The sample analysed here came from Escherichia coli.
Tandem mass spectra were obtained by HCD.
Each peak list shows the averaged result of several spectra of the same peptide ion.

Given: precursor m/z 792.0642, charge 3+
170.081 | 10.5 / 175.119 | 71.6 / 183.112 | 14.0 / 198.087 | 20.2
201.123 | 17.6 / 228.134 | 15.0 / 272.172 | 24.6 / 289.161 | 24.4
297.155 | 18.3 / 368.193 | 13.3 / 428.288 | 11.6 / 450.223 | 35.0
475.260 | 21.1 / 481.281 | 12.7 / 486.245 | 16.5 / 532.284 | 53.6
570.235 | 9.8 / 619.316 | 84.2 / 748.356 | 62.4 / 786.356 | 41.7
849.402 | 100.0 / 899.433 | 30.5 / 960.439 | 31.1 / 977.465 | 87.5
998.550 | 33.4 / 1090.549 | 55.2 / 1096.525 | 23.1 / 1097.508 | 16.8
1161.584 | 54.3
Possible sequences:
- AQQC[+57.0215]NALIAGSVALQTESGSVNR [0.99]
Share of listed intensity explained: 75%
Species: Escherichia coli
Order not shown by the fragments: A1-L7, A9-V12, S20-V21
Fragment annotation:
| m/z | ion |
|---|---|
| 175.119 | y1 |
| 289.161 | y2 |
| 475.260 | y4 |
| 532.284 | y5 |
| 619.316 | y6 |
| 748.356 | y7 |
| 849.402 | y8 |
| 977.465 | y9 |
| 1090.549 | y10 |
| 1161.584 | y11 |
| 786.356 | b7 |
| 899.433 | b8 |
| 960.439 | y9-NH3 |
| 1096.525 | b11-H2O |
| 1097.508 | b11-NH3 |